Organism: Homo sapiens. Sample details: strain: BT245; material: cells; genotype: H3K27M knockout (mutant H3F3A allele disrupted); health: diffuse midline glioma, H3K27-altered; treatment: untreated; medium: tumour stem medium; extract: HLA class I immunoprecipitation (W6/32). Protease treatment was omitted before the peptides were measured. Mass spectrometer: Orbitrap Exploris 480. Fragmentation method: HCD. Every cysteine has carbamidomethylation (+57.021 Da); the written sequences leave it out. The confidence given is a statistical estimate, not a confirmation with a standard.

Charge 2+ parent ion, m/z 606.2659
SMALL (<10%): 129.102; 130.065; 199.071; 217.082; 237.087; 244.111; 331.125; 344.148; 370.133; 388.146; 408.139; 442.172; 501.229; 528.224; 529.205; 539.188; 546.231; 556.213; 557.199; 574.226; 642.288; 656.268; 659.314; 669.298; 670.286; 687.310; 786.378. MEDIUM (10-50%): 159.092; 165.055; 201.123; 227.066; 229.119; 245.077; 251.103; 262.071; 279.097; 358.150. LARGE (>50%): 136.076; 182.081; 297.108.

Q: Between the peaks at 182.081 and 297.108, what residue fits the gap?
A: The gap equals 115.027 and corresponds to aspartate (D), which has a residue mass of 115.027.

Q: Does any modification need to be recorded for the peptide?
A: Modifications to report: none.

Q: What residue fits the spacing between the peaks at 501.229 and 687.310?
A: The gap is 186.081, which matches tryptophan (W), residue mass 186.079.

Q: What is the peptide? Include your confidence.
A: ISENGWVEDY
Chance of being right: 0.99

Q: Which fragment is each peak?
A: Imm-Y (136.076); Imm-W (159.092); y1 (182.081); SE-H2O internal (199.071); b2 (201.123); SE internal (217.082); ED-H2O internal (227.066); VE internal (229.119); ED internal (245.077); y2-H2O (279.097); y2 (297.108); SEN internal (331.125); VED internal (344.148); NGW internal (358.150); SENG internal (388.146); y3-H2O (408.139); b5 (501.229); a6 (659.314); b6-H2O (669.298); b6-NH3 (670.286); b6 (687.310); b7 (786.378)

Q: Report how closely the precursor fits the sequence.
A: That is an error of +2.5 ppm, since the calculated m/z is 606.2644.

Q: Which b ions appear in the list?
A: b2, b5, b6 and b7.

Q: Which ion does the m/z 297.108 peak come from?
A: The peak at m/z 297.108 comes from y2, that is, the last 2 residues (DY), charge 1+.

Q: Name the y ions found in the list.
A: y1 and y2.